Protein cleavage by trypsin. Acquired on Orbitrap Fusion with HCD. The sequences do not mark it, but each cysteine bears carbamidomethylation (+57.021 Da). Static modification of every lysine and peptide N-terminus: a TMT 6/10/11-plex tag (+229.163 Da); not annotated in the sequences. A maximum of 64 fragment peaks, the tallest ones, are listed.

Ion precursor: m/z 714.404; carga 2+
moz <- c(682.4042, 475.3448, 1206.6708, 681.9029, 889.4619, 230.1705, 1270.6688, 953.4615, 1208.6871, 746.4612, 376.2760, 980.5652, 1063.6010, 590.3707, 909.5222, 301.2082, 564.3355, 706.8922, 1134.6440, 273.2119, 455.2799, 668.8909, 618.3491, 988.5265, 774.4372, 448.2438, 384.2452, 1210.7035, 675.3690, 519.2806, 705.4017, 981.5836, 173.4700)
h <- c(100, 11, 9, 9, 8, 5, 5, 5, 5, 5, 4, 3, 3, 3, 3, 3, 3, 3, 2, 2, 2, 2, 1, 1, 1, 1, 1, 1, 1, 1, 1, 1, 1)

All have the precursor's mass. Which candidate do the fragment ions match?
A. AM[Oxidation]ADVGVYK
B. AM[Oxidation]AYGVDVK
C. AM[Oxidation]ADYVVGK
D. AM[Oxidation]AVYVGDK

The answer is B. Matches (b and y ions) = 7 for A, 10 for B, 6 for C and 7 for D.

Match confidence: 99%
Annotation:
| m/z | ion |
|---|---|
| 376.2760 | y1 |
| 475.3448 | y2 |
| 590.3707 | y3 |
| 746.4612 | y5 |
| 909.5222 | y6 |
| 980.5652 | y7 |
| 301.2082 | b1 |
| 448.2438 | b2 |
| 519.2806 | b3 |
| 953.4615 | b7 |
| 1063.6010 | y8-CH4SO |
| 384.2452 | b2-CH4SO |
| 455.2799 | b3-CH4SO |
| 618.3491 | b4-CH4SO |
| 675.3690 | b5-CH4SO |
| 774.4372 | b6-CH4SO |
| 889.4619 | b7-CH4SO |
| 988.5265 | b8-CH4SO |
| 273.2119 | a1 |
| 682.4042 | precursor-CH4SO++ |
| 705.4017 | precursor-H2O++ |
| 230.1705 | intact tag |